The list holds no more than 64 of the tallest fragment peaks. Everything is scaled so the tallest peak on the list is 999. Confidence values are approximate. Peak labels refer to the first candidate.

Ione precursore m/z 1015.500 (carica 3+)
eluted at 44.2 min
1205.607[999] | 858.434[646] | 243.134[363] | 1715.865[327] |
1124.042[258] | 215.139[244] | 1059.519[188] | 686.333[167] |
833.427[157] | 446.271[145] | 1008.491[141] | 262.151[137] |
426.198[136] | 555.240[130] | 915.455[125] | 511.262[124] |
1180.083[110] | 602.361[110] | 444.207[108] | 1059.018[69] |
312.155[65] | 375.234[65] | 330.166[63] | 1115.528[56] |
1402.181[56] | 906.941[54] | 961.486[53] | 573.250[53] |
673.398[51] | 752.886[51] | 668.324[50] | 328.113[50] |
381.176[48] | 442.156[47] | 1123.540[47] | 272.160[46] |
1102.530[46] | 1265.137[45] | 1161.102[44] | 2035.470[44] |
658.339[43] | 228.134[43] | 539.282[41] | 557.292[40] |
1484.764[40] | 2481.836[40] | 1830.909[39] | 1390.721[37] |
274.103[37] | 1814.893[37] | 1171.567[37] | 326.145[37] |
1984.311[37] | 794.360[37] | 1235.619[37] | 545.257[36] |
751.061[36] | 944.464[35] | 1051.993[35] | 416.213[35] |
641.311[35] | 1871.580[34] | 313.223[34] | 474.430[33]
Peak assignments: 262.151 -> y2 +SR | 375.234 -> y3 +L | 446.271 -> y4 +A | 602.361 -> y6 +GV | 673.398 -> y7 +A | 833.427 -> y8 +C[+57.0215] | 961.486 -> y9 +Q | 1205.607 -> y11 +PF | 1390.721 -> y12 +K[+57.0215] | 752.886 -> y13++ +N | 1715.865 -> y15 +PN | 858.434 -> y15++ | 915.455 -> y16++ +N | 1008.491 -> y17++ +W | 1059.018 -> y18++ +T | 1123.540 -> y19++ +E | 1180.083 -> y20++ +I | 1265.137 -> y22++ +GL | 243.134 -> b2 +IE | 330.166 -> b3 +S | 573.250 -> b6 +EGG | 686.333 -> b7 +L | 944.464 -> y9-NH3 | 906.941 -> y16-NH3++ | 1171.567 -> y20-NH3++ | 312.155 -> b3-H2O | 555.240 -> b6-H2O | 668.324 -> b7-H2O | 215.139 -> a2 | 545.257 -> a6 | 658.339 -> a7 | 228.134 -> internal GGL | 272.160 -> internal ALS | 274.103 -> internal SEG | 326.145 -> internal NPN | 511.262 -> internal PNNK[+57.0215]
First choice: IESEGGLIETWNPNNK[+57.0215]PFQC[+57.0215]AGVALSR
Reliability: 0.90
Not ruled out: nothing close
Modifications: carbamidomethylation on K16 and carbamidomethylation on C20 | Monoisotopic mass: 3043.4822 Da | Explained intensity: 75% | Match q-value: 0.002 | Source protein: Glycinin G1 (GY1, P04776) | Protein positions: 45-71 | Protein's organism: Glycine max | Neutral mass: 3043.478 Da | Residues the ladder does not order: I1-E2, E4-G5, P13-N14, P17-F18, G22-V23, S26-R27

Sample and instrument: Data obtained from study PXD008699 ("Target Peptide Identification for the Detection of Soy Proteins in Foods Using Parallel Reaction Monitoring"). The sample was prepared from Glycine max. Conditions of this sample: material: seed (soy ingredient); extract: Tris-HCl urea DTT PVPP buffer, tryptic digest. Proteolysis was carried out with trypsin. Which instrument and fragmentation? Q Exactive and HCD.